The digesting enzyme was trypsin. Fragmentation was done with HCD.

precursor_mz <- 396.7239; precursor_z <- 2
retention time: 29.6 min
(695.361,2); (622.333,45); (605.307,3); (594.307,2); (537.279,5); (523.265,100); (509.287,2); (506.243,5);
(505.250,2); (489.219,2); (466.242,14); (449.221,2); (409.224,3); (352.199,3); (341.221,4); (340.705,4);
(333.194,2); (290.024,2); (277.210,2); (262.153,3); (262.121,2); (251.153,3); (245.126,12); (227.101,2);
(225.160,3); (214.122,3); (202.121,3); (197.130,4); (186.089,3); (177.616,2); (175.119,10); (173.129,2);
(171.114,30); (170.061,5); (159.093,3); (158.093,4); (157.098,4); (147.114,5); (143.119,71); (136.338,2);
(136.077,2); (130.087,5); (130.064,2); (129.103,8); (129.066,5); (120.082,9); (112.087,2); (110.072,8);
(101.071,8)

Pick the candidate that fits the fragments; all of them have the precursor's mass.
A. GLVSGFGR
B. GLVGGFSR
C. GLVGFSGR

B
Matching the b and y ions to the spectrum gives 4 for A, 7 for B and 5 for C.

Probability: 99%
Identified fragments: y5 (523.265), a2 (143.119), y6 (622.333), b2 (171.114), y4 (466.242), y2-NH3 (245.126), y1 (175.119), F immonium (120.082), int(VG-CO) (129.103), y5-NH3 (506.243), int(VG) (157.098), y1-NH3 (158.093), y2 (262.153), y3 (409.224), int(VGG) (214.122), y6-NH3 (605.307), int(GGF) (262.121), y5-H2O (505.250), y4-NH3 (449.221), R-NH3 immonium (112.087)